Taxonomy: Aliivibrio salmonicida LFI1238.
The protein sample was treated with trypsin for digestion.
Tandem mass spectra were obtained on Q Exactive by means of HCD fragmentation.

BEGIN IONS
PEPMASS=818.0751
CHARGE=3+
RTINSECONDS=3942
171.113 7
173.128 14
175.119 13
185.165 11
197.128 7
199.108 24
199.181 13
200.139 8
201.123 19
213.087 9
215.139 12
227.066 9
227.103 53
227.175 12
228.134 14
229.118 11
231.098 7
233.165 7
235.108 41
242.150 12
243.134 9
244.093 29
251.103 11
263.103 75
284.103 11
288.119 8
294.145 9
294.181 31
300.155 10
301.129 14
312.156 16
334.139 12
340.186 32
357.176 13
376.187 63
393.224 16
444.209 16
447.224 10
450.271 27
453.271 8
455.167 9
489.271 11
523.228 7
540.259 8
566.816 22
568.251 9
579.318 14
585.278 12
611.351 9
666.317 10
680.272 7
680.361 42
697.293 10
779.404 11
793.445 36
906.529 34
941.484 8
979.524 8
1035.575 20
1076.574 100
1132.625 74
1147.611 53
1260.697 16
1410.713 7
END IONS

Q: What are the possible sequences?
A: GNWNLESLQDYPELLTEGVFK
Assignment confidence: very high

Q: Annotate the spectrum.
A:
  1132.625 y10
  680.361 y6
  793.445 y7
  906.529 y8
  340.186 internal PEL
  294.181 y2
  450.271 y4
  566.816 y10²⁺
  1035.575 y9
  444.209 internal NLES
  579.318 y5
  357.176 internal NLE
  585.278 b5
  697.293 b6-NH3
  568.251 b5-NH3
  455.167 b4-NH3
  288.119 internal TEG
  453.271 internal PELL
  197.128 y3²⁺
  1410.713 y12

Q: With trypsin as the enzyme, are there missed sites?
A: There are none.

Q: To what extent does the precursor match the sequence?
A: The theoretical value, m/z 818.0725, yields a relative error of +3.1 ppm.

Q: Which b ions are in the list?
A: b5.